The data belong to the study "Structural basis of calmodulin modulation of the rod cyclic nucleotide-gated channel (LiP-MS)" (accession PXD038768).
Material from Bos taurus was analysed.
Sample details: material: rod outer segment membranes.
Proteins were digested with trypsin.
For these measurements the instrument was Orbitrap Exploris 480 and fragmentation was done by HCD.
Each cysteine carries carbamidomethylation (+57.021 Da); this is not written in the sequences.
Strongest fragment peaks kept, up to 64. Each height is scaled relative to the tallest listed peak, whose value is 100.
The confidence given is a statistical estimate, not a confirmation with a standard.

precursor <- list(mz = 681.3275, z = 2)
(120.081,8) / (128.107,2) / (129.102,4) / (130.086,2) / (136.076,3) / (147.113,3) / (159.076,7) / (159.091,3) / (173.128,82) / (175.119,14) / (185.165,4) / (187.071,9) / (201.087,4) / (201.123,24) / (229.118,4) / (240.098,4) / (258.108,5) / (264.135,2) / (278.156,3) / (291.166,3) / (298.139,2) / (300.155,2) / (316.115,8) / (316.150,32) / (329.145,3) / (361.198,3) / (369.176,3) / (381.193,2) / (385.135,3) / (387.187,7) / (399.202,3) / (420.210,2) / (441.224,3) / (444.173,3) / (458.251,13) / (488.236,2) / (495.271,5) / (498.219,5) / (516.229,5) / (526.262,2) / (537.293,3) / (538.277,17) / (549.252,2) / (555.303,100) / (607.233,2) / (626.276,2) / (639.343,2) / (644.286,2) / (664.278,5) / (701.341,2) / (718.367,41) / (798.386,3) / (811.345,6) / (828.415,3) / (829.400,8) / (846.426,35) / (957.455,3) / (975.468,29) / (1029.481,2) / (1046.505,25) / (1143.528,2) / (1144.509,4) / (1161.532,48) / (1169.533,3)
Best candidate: SLDAEQYPPWR 99%
PTMs: none; Elemental formula: C62H88N16O19; Calculated mass: 1360.6412 Da; Error: -0.5 ppm; Matched intensity: 90%; Bonds covered: 9 of 10; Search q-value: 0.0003; Protein: Rod outer segment membrane protein 1 (ROM1, P52205); Location: 87-97; Taxon: Bos taurus; Peptide ends: one end was not made by the enzyme
Annotated peaks:
  175.12 y1
  361.20 y2
  458.25 y3
  555.30 y4
  718.37 y5
  846.43 y6
  975.47 y7
  488.24 y7 2+
  1046.51 y8
  1161.53 y9
  201.12 b2
  316.15 b3
  387.19 b4
  516.23 b5
  644.29 b6
  441.22 y3-NH3
  537.29 y4-H2O
  538.28 y4-NH3
  701.34 y5-NH3
  829.40 y6-NH3
  957.46 y7-H2O
  1029.48 y8-NH3
  1143.53 y9-H2O
  1144.51 y9-NH3
  298.14 b3-H2O
  369.18 b4-H2O
  498.22 b5-H2O
  626.28 b6-H2O
  1169.53 b10-H2O
  173.13 a2
  159.08 internal DA-CO
  187.07 internal DA
  201.09 internal AE
  229.12 internal LD
  240.10 internal EQ-H2O
  258.11 internal EQ
  300.16 internal LDA
  316.12 internal DAE
  329.15 internal AEQ
  381.19 internal PPW
  444.17 internal DAEQ
  136.08 imm Y
  159.09 imm W